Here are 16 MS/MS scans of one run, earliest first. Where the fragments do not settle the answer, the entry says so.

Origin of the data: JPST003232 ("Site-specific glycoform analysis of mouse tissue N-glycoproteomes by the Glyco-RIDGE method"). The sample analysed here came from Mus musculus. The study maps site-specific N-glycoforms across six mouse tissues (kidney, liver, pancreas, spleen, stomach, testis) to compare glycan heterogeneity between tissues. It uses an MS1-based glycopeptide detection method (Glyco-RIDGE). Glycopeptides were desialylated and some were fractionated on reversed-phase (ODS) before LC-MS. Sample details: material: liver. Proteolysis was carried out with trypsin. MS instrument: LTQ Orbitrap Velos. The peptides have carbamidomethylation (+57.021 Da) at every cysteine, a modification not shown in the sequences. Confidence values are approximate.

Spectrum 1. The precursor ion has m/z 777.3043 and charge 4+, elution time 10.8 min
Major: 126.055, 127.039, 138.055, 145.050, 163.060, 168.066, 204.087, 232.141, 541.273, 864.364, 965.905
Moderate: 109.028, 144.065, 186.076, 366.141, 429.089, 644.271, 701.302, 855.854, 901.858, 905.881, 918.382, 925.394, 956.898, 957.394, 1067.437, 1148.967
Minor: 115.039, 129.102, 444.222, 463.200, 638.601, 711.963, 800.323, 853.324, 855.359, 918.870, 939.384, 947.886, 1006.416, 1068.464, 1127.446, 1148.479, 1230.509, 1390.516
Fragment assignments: 232.141: y2+ +GR, 444.222: y4+ +PD, 541.273: y5+ +P, 701.302: y6+ +C, 925.394: y8+ +SH, 463.200: y8++, 1127.446: y10+ +SD, 800.323: y14++, 138.055: HexNAc fragment oxonium, 144.065: HexNAc fragment oxonium, 168.066: HexNAc-2H2O oxonium, 186.076: HexNAc-H2O oxonium, 204.087: HexNAc oxonium, 366.141: HexHexNAc oxonium, 644.271: Y1+++, 711.963: Y2+++, 864.364: Y0++, 965.905: Y1++, 1067.437: Y2++, 1148.479: Y3++
Peptide matches:
- KPCN[Glycan:HexNAc2Hex6]TSDSHCPPDGR, strong
Precursor error: -0.9 ppm
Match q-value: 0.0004

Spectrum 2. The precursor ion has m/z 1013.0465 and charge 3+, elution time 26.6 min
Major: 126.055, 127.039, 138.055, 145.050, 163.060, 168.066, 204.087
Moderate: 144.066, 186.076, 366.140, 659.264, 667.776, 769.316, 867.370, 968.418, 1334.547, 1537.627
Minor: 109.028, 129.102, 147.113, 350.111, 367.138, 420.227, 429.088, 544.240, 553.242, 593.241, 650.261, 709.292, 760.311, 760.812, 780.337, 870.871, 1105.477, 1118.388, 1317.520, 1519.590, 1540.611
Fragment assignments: 147.113: y1+ +K, 420.227: y3+ +CL, 780.337: y6+ +CAE, 867.370: y7+ +S, 968.418: y8+ +T, 1105.477: y9+ +H, 553.242: y9++, 367.138: b3+ +DNH, 129.102: y1-H2O+, 544.240: y9-H2O++, 350.111: b3-NH3+, 138.055: HexNAc fragment oxonium, 144.066: HexNAc fragment oxonium, 168.066: HexNAc-2H2O oxonium, 186.076: HexNAc-H2O oxonium, 204.087: HexNAc oxonium, 366.140: HexHexNAc oxonium, 667.776: Y0++, 769.316: Y1++, 1334.547: Y0+, 1537.627: Y1+
Peptide matches:
- DN[Glycan:HexNAc2Hex8]HTSCAECLK, strong
Precursor error: -0.9 ppm
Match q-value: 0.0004

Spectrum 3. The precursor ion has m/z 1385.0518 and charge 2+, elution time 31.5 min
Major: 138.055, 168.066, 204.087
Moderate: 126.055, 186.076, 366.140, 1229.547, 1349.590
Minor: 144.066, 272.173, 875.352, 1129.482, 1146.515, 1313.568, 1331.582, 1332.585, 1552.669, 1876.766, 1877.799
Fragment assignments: none made
Peptide matches: no confident match

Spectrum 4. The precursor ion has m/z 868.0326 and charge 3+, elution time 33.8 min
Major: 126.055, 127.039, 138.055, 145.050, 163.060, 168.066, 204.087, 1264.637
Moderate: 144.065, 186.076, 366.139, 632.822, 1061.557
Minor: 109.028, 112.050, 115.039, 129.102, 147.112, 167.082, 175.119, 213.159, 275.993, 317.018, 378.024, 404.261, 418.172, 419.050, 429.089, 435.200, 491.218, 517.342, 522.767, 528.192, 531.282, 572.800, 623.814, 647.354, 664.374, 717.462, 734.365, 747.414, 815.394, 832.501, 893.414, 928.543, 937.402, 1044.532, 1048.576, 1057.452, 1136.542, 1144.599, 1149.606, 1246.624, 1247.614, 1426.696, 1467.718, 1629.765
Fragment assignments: 147.112: y1+ +K, 404.261: y3+ +TR, 517.342: y4+ +I, 717.462: y6+ +SL, 129.102: y1-H2O+, 138.055: HexNAc fragment oxonium, 144.065: HexNAc fragment oxonium, 168.066: HexNAc-2H2O oxonium, 186.076: HexNAc-H2O oxonium, 204.087: HexNAc oxonium, 366.139: HexHexNAc oxonium, 528.192: Hex2HexNAc oxonium, 531.282: Y0++, 632.822: Y1++, 734.365: Y2++, 815.394: Y3++, 1061.557: Y0+, 1264.637: Y1+, 1467.718: Y2+, 1629.765: Y3+
Peptide matches:
- DN[Glycan:HexNAc2Hex7]DSLITRK, strong
Precursor error: -1.5 ppm
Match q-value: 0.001

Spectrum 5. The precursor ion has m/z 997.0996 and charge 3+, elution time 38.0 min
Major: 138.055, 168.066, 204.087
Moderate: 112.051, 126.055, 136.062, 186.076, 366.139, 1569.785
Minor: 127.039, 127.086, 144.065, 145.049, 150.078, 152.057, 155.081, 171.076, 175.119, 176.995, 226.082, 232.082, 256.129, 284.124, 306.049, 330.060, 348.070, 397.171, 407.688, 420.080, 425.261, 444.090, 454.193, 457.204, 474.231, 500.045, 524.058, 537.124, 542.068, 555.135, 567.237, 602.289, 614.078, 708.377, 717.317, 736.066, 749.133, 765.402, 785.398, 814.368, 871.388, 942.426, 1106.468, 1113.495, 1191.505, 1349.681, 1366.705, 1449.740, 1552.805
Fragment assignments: 175.119: y1+ +R, 425.261: y3+ +HL, 708.377: y6+ +PGE, 765.402: y7+ +G, 138.055: HexNAc fragment oxonium, 144.065: HexNAc fragment oxonium, 168.066: HexNAc-2H2O oxonium, 186.076: HexNAc-H2O oxonium, 204.087: HexNAc oxonium, 366.139: HexHexNAc oxonium, 785.398: Y1++, 1366.705: Y0+, 1569.785: Y1+, 127.086: GP-CO internal, 155.081: GP internal, 256.129: TGP internal, 284.124: PGE internal
Peptide matches:
- VVN[Glycan:HexNAc4Hex5]STTGPGEHLR, strong
Precursor error: -1.6 ppm
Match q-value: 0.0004

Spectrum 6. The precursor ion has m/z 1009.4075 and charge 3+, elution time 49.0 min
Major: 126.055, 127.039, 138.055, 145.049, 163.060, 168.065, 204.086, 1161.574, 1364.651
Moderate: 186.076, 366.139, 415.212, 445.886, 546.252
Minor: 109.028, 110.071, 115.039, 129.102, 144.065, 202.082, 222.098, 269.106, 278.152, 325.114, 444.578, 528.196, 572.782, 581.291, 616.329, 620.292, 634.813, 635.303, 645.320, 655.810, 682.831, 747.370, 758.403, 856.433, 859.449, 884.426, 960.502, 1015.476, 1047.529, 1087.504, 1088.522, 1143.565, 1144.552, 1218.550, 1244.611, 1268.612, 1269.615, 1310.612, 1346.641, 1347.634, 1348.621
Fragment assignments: 278.152: y2+ +MK, 415.212: y3+ +H, 546.252: y4+ +M, 645.320: y5+ +V, 758.403: y6+ +L, 859.449: y7+ +T, 960.502: y8+ +T, 1047.529: y9+ +S, 202.082: b2+ +NS, 616.329: b6+, 747.370: b7+ +M, 884.426: b8+ +H, 1015.476: b9+ +M, 129.102: y1-H2O+, 856.433: a8+, 138.055: HexNAc fragment oxonium, 144.065: HexNAc fragment oxonium, 168.065: HexNAc-2H2O oxonium, 186.076: HexNAc-H2O oxonium, 204.086: HexNAc oxonium, 366.139: HexHexNAc oxonium, 528.196: Hex2HexNAc oxonium, 581.291: Y0++, 682.831: Y1++, 1161.574: Y0+, 1364.651: Y1+, 269.106: MH internal, 110.071: immonium H
Peptide matches:
- N[Glycan:HexNAc2Hex9]STTLVMHMK, strong
Precursor error: -0.6 ppm
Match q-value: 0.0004

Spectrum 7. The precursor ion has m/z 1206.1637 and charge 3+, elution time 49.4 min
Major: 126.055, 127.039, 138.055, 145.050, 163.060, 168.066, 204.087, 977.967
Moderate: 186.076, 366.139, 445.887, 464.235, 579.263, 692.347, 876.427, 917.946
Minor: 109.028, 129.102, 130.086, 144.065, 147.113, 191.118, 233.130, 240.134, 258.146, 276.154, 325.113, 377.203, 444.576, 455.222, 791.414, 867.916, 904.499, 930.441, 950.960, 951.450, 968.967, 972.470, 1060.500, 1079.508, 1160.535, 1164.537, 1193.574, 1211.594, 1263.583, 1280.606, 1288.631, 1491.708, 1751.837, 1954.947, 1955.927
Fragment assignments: 147.113: y1+ +K, 276.154: y2+ +E, 377.203: y3+ +T, 464.235: y4+ +S, 579.263: y5+ +D, 692.347: y6+ +I, 791.414: y7+ +V, 904.499: y8+ +L, 1193.574: y10+ +CE, 1280.606: y11+ +S, 1288.631: b11+, 129.102: y1-H2O+, 130.086: y1-NH3+, 258.146: y2-H2O+, 1263.583: y11-NH3+, 455.222: b4-NH3+, 138.055: HexNAc fragment oxonium, 144.065: HexNAc fragment oxonium, 168.066: HexNAc-2H2O oxonium, 186.076: HexNAc-H2O oxonium, 204.087: HexNAc oxonium, 366.139: HexHexNAc oxonium, 876.427: Y0++, 977.967: Y1++, 1079.508: Y2++, 1160.535: Y3++, 1751.837: Y0+
Peptide matches:
- KTN[Glycan:HexNAc2Hex9]QSCELVIDSTEK, strong
Precursor error: -1.6 ppm
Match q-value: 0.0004

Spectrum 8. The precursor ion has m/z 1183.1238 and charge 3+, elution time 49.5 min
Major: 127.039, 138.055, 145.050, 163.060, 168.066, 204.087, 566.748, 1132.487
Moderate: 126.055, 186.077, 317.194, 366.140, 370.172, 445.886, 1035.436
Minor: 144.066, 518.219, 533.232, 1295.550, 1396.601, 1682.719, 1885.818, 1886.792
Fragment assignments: 317.194: y3+ +AAR, 1035.436: y9+, 518.219: y9++, 1132.487: y10+ +P, 566.748: y10++, 1295.550: y11+ +Y, 1396.601: y12+ +T, 370.172: b4-H2O+, 533.232: b5-H2O+, 138.055: HexNAc fragment oxonium, 144.066: HexNAc fragment oxonium, 168.066: HexNAc-2H2O oxonium, 186.077: HexNAc-H2O oxonium, 204.087: HexNAc oxonium, 366.140: HexHexNAc oxonium, 1682.719: Y0+, 1885.818: Y1+
Peptide matches:
- N[Glycan:HexNAc2Hex9]ATTYPPMCSQDAAR, strong
Precursor error: -1.0 ppm
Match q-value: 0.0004

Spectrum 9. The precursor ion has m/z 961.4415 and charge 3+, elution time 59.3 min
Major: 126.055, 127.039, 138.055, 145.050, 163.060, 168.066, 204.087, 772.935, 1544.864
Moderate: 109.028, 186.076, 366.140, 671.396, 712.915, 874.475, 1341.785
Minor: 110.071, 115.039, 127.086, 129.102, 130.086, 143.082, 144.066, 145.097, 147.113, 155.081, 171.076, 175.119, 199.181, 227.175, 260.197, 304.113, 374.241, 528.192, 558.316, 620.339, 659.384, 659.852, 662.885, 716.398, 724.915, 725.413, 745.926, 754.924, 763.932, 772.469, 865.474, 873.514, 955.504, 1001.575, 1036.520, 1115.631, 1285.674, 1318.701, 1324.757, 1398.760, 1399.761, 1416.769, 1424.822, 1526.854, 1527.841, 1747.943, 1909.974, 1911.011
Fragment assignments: 147.113: y1+ +K, 260.197: y2+ +L, 374.241: y3+ +N, 659.384: y5+ +RE, 772.469: y6+ +L, 873.514: y7+ +T, 1001.575: y8+ +Q, 558.316: y9++ +N, 227.175: b2+ +LL, 129.102: y1-H2O+, 130.086: y1-NH3+, 199.181: a2+, 138.055: HexNAc fragment oxonium, 144.066: HexNAc fragment oxonium, 168.066: HexNAc-2H2O oxonium, 186.076: HexNAc-H2O oxonium, 204.087: HexNAc oxonium, 366.140: HexHexNAc oxonium, 528.192: Hex2HexNAc oxonium, 671.396: Y0++, 772.935: Y1++, 874.475: Y2++, 955.504: Y3++, 1036.520: Y4++, 1341.785: Y0+, 1544.864: Y1+, 1747.943: Y2+
Peptide matches:
- LLN[Glycan:HexNAc2Hex7]QTLRENLK, strong
Precursor error: -1.2 ppm
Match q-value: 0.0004

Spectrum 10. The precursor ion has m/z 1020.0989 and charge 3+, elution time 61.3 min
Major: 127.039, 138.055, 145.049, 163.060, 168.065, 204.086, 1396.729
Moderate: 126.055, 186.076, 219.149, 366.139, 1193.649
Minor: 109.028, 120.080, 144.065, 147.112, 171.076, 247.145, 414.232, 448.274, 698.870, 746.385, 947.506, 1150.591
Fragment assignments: 147.112: y1+ +K, 448.274: y4+ +TTV, 947.506: y9+, 247.145: b2+ +VF, 746.385: b7+, 219.149: a2+, 138.055: HexNAc fragment oxonium, 144.065: HexNAc fragment oxonium, 168.065: HexNAc-2H2O oxonium, 186.076: HexNAc-H2O oxonium, 204.086: HexNAc oxonium, 366.139: HexHexNAc oxonium, 698.870: Y1++, 1193.649: Y0+, 1396.729: Y1+, 120.080: immonium F
Peptide matches:
- VFGSQN[Glycan:HexNAc2Hex9]LTTVK, strong
Precursor error: -1.5 ppm
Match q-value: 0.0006

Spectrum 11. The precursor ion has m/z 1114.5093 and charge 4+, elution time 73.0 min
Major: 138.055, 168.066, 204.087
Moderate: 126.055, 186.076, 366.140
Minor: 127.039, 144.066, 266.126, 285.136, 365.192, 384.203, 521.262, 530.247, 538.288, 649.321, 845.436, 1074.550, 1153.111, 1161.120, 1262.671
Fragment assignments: 285.136: b2+ +FH, 384.203: b3+ +V, 521.262: b4+ +H, 649.321: b5+ +Q, 845.436: b7+ +PV, 1074.550: b9+ +TQ, 138.055: HexNAc fragment oxonium, 144.066: HexNAc fragment oxonium, 168.066: HexNAc-2H2O oxonium, 186.076: HexNAc-H2O oxonium, 204.087: HexNAc oxonium, 366.140: HexHexNAc oxonium, 1161.120: Y0++, 1262.671: Y1++, 266.126: HQ internal, 365.192: VHQ internal
Peptide matches:
- FHVHQPVTQPFLQVTNTTVK, glycosylated (about 2134 Da of glycan, composition uncertain), strong

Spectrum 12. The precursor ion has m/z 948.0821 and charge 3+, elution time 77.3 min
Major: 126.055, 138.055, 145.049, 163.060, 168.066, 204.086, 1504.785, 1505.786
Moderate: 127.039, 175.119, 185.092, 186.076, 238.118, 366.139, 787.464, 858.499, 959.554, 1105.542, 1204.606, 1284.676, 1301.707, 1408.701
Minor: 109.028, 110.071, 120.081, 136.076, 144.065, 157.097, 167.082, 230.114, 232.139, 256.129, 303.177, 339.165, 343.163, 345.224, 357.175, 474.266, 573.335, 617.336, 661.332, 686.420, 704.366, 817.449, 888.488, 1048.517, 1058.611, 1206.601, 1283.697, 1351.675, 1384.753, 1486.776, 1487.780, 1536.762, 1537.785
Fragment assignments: 175.119: y1+ +R, 232.139: y2+ +G, 345.224: y3+ +L, 474.266: y4+ +E, 573.335: y5+ +V, 686.420: y6+ +L, 787.464: y7+ +T, 858.499: y8+ +A, 959.554: y9+ +T, 1058.611: y10+ +V, 343.163: b3+ +ENV, 138.055: HexNAc fragment oxonium, 144.065: HexNAc fragment oxonium, 168.066: HexNAc-2H2O oxonium, 186.076: HexNAc-H2O oxonium, 204.086: HexNAc oxonium, 366.139: HexHexNAc oxonium, 1301.707: Y0+, 1504.785: Y1+, 1505.786: Y1+ isotope
Peptide matches:
- EN[Glycan:HexNAc2Hex7]VTATLVELGR, strong
Precursor error: -1.0 ppm
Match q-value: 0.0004

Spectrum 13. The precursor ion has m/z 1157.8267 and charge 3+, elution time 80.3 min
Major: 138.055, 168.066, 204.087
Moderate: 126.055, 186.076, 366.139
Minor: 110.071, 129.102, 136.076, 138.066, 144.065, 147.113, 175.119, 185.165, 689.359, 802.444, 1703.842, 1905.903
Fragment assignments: none made
Peptide matches: unidentified

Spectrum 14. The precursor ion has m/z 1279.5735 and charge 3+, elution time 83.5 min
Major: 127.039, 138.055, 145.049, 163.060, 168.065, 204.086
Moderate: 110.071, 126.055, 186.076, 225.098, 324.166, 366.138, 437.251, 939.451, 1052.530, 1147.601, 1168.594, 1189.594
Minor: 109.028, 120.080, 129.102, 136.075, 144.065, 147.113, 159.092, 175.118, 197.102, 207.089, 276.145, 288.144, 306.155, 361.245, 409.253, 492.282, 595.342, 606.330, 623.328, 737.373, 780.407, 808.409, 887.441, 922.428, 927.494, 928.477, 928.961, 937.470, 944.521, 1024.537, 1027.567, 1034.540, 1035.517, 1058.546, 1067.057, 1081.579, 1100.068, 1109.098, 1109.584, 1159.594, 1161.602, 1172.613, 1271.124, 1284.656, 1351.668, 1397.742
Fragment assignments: 147.113: y1+ +K, 361.245: y3+ +TL, 492.282: y4+ +M, 606.330: y5+ +N, 944.521: y8+ +PLQ, 1081.579: y9+ +H, 225.098: b2+ +HS, 324.166: b3+ +V, 437.251: b4+ +L, 623.328: b5+ +W, 737.373: b6+ +N, 808.409: b7+ +A, 939.451: b8+ +M, 1052.530: b9+ +I, 1189.594: b10+ +H, 937.470: b16++, 129.102: y1-H2O+, 927.494: y8-NH3+, 207.089: b2-H2O+, 306.155: b3-H2O+, 922.428: b8-NH3+, 1035.517: b9-NH3+, 197.102: a2+, 409.253: a4+, 1024.537: a9+, 1161.602: a10+, 138.055: HexNAc fragment oxonium, 144.065: HexNAc fragment oxonium, 168.065: HexNAc-2H2O oxonium, 186.076: HexNAc-H2O oxonium, 204.086: HexNAc oxonium, 366.138: HexHexNAc oxonium, 1067.057: Y0++, 1168.594: Y1++, 110.071: immonium H, 159.092: immonium W
Peptide matches:
- HSVLWNAMIHPLQN[Glycan:HexNAc2Hex8]MTLK at M+1, strong
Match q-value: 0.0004

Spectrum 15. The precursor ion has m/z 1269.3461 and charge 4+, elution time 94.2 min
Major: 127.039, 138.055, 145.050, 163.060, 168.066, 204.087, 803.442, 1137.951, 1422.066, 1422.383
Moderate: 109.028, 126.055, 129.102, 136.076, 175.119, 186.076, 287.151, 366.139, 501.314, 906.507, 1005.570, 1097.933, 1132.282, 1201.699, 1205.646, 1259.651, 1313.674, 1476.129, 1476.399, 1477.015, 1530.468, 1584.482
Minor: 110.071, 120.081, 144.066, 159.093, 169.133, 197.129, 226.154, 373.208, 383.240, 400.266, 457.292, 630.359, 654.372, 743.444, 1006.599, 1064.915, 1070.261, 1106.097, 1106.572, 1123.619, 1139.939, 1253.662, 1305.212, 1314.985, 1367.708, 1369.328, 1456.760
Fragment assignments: 175.119: y1+ +R, 400.266: y3+ +PK, 501.314: y4+ +T, 630.359: y5+ +E, 743.444: y6+ +I, 906.507: y7+ +Y, 1005.570: y8+ +V, 1201.699: y10+ +PV, 803.442: b7+, 383.240: y3-NH3+, 287.151: b2-NH3+, 138.055: HexNAc fragment oxonium, 144.066: HexNAc fragment oxonium, 168.066: HexNAc-2H2O oxonium, 186.076: HexNAc-H2O oxonium, 204.087: HexNAc oxonium, 366.139: HexHexNAc oxonium, 1070.261: Y0+++, 1137.951: Y1+++, 1205.646: Y2+++, 1259.651: Y3+++, 1313.674: Y4+++, 1367.708: Y5+++, 169.133: PV-CO internal, 197.129: PV internal, 226.154: PK internal, 120.081: immonium F, 136.076: immonium Y
Peptide matches:
- FRVVSVDISFRPLN[Glycan:HexNAc2Hex9]ETFPVVYIETPKR at M+1, strong
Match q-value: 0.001

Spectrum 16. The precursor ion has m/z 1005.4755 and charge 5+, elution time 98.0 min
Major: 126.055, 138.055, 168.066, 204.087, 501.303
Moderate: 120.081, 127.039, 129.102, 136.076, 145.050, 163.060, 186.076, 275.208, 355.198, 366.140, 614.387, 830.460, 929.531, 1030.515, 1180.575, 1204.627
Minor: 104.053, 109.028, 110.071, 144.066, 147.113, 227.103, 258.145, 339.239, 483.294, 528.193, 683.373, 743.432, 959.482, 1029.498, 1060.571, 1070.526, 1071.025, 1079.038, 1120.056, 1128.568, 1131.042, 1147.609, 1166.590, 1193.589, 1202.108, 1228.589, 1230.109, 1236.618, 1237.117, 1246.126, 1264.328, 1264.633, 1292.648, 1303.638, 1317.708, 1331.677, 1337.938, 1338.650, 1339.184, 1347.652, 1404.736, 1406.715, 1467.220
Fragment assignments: none made
Peptide matches: none found